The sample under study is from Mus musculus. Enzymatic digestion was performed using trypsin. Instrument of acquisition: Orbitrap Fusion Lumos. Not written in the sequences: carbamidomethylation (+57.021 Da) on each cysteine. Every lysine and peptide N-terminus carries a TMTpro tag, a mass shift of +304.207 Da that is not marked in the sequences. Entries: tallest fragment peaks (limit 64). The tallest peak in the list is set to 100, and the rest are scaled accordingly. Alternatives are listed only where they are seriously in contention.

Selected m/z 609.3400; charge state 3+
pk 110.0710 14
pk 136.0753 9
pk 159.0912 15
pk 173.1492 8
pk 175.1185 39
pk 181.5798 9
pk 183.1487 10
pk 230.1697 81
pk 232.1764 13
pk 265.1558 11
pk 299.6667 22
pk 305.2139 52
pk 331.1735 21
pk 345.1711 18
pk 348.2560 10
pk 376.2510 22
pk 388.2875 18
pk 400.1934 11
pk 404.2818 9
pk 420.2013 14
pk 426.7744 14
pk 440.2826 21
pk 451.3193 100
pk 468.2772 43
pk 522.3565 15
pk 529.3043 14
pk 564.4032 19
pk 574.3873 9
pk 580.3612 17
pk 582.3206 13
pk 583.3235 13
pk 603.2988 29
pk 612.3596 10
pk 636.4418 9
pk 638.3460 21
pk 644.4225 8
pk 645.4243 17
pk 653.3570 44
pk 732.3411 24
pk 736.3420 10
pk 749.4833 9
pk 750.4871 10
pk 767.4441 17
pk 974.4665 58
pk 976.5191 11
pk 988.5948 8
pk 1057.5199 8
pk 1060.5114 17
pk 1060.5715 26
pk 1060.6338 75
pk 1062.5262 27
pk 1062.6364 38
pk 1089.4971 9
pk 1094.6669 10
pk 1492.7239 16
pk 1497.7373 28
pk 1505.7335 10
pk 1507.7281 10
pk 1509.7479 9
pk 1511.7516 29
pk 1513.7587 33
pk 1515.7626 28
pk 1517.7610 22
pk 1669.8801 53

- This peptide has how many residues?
  Its length is 9 residues.

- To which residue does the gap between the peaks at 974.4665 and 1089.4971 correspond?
  The peaks are 115.0306 apart, matching aspartate (D) with residue mass 115.0269.

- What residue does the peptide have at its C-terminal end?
  That is arginine (R).

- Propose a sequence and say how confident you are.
  KDLEEWNQR
Probability correct: 99%

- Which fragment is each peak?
  y7: 974.47
intact tag: 305.21
y1: 175.12
y4: 603.30
y5: 732.34
imm(W): 159.09
b2 2+: 426.77
y3-NH3: 400.19
b5 2+: 612.36
b4: 1094.67
y8: 1089.50

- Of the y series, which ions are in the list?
  y1, y4, y5, y7 and y8.

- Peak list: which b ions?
  b2, b4 and b5.

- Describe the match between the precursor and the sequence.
  From the calculated m/z, 609.3399, an error of +0.1 ppm follows.